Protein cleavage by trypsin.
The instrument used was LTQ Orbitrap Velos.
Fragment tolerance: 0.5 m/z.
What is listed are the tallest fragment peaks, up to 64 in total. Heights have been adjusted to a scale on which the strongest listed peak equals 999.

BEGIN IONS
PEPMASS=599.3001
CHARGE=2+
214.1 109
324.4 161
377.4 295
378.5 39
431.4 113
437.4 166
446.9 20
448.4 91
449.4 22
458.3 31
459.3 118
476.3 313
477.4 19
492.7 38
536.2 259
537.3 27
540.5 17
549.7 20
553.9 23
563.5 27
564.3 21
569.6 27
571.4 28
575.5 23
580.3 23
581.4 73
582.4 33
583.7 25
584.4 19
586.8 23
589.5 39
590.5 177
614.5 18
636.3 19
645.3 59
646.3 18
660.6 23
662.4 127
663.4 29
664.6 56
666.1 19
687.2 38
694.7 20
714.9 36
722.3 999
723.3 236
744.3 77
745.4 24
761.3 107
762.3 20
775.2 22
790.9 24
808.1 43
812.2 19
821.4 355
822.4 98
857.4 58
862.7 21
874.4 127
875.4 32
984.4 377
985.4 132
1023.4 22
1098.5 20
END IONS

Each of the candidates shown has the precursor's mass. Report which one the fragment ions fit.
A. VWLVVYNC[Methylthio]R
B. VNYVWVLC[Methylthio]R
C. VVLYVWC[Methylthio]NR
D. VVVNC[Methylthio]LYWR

B, that is, VNYVWVLC[Methylthio]R. The number of matched b and y ions is 5 for A, 16 for B, 4 for C and 3 for D.

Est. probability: 0.99
Labelled peaks: 437.4 y3, 536.2 y4, 722.3 y5, 821.4 y6, 984.4 y7, 492.7 y7²⁺, 549.7 y8²⁺, 214.1 b2, 377.4 b3, 476.3 b4, 662.4 b5, 761.3 b6, 874.4 b7, 1023.4 b8, 458.3 b4-H2O, 459.3 b4-NH3, 645.3 b5-NH3, 744.3 b6-NH3, 857.4 b7-NH3, 590.5 precursor-H2O²⁺, 378.5 b3 iso1, 477.4 b4 iso1, 537.3 y4 iso1, 646.3 b5-NH3 iso1, 663.4 b5 iso1, 723.3 y5 iso1, 745.4 b6-NH3 iso1, 762.3 b6 iso1, 822.4 y6 iso1, 875.4 b7 iso1, 985.4 y7 iso1